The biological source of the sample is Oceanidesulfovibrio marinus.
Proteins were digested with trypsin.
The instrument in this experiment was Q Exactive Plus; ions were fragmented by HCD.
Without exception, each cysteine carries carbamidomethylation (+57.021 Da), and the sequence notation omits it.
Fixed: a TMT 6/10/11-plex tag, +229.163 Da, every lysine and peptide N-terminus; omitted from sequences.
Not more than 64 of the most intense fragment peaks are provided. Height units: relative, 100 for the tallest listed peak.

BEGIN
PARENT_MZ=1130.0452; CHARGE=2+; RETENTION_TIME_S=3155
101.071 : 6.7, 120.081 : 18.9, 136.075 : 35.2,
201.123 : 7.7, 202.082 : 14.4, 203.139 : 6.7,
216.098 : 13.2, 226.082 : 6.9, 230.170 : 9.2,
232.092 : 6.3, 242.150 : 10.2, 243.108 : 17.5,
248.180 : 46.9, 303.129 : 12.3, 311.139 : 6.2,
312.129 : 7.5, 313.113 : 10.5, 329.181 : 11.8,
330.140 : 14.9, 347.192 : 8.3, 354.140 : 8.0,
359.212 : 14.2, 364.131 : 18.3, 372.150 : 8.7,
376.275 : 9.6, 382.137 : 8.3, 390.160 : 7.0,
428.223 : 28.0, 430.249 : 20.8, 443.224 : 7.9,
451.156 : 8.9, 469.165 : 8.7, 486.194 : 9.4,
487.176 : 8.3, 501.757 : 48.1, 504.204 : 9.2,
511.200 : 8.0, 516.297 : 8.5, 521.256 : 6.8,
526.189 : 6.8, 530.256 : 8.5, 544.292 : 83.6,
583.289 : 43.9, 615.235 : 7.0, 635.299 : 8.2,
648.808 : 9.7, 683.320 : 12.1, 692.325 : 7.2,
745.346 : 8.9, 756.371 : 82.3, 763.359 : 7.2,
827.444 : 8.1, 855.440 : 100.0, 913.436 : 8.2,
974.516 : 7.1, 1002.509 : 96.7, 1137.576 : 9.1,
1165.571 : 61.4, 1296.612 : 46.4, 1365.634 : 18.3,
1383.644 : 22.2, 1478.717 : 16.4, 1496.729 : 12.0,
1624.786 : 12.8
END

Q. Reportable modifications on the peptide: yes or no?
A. Modifications to report: none.

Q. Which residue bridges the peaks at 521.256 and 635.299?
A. The gap comes to 114.043. The residue that fits is asparagine (N), residue mass 114.043.

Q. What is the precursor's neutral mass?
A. The neutral mass is 2258.076 Da, from (m/z − 1.00728) × 2.

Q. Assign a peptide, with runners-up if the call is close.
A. EANPDVFYMSLQNSSSGAL
Match confidence: firm

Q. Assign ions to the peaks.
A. imm Q = 101.071 | imm F = 120.081 | imm Y = 136.075 | SL internal = 201.123 | NS internal = 202.082 | y2 = 203.139 | SGA internal = 216.098 | tag ion = 230.170 | SSG internal = 232.092 | y3-H2O = 242.150 | QN internal = 243.108 | SSGA internal = 303.129 | FY internal = 311.139 | QNS-H2O internal = 312.129 | y4-H2O = 329.181 | QNS internal = 330.140 | y4 = 347.192 | b1 = 359.212 | b2 = 430.249 | SLQN internal = 443.224 | a3 = 516.297 | y6 = 521.256 | b3 = 544.292 | y7 = 635.299 | y8-H2O = 745.346 | b5 = 756.371 | y8 = 763.359 | a6 = 827.444 | b6 = 855.440 | a7 = 974.516 | b7 = 1002.509 | a8 = 1137.576 | b8 = 1165.571 | b9 = 1296.612 | b10-H2O = 1365.634 | b10 = 1383.644 | b11-H2O = 1478.717 | b11 = 1496.729 | b12 = 1624.786

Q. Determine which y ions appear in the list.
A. y2, y4, y6, y7 and y8.

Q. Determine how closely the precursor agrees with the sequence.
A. The calculated m/z is 1130.0437, so the error is +1.3 ppm.

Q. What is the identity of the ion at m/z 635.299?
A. m/z 635.299 is identified as y7, representing the last 7 residues (NSSSGAL), charge 1+.